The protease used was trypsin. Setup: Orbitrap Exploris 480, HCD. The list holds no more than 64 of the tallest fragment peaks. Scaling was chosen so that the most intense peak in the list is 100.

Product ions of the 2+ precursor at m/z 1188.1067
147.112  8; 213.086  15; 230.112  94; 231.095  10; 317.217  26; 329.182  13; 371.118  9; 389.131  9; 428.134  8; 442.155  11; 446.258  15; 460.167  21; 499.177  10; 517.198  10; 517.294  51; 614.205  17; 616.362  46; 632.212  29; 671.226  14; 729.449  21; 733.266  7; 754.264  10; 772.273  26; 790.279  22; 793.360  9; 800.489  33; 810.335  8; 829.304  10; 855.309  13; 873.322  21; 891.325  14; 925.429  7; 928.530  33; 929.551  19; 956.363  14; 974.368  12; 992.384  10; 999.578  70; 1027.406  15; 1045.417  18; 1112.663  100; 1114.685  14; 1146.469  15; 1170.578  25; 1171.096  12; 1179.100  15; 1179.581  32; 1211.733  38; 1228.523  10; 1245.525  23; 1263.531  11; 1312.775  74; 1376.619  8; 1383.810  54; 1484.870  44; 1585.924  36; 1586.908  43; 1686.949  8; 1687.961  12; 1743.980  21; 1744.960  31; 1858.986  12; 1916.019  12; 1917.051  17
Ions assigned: 147.112 (y1) | 317.217 (y3) | 371.118 (b4-H2O) | 389.131 (b4) | 442.155 (b5-H2O) | 446.258 (y4) | 460.167 (b5) | 499.177 (b6-H2O) | 517.294 (y5) | 614.205 (b7-H2O) | 616.362 (y6) | 632.212 (b7) | 671.226 (b8-H2O) | 729.449 (y7) | 772.273 (b9-H2O) | 790.279 (b9) | 800.489 (y8) | 873.322 (b10-H2O) | 891.325 (b10) | 928.530 (y9) | 974.368 (b11-H2O) | 992.384 (b11) | 999.578 (y10) | 1045.417 (b12-H2O) | 1112.663 (y11) | 1146.469 (b13-H2O) | 1179.100 (prec-H2O++) | 1179.581 (prec-NH3++) | 1211.733 (y12) | 1245.525 (b14-H2O) | 1263.531 (b14) | 1312.775 (y13) | 1376.619 (b15) | 1383.810 (y14) | 1484.870 (y15) | 1585.924 (y16) | 1686.949 (y17) | 1687.961 (y17 isotope) | 1743.980 (y18) | 1858.986 (y19) | 1916.019 (y20)
Best hit: TGDDAGDGTTTATVLAQAIVAEGLK
Probability correct: 90%
Formula: C99H167N27O40
Calculated monoisotopic mass: 2374.1864 Da
Precursor error: +5.3 ppm
Intensity explained: 72%
Bonds covered: 20 of 24
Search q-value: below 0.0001
Precursor neutral mass: 2374.199 Da
Residues the ladder does not order: T1-D4, G23-L24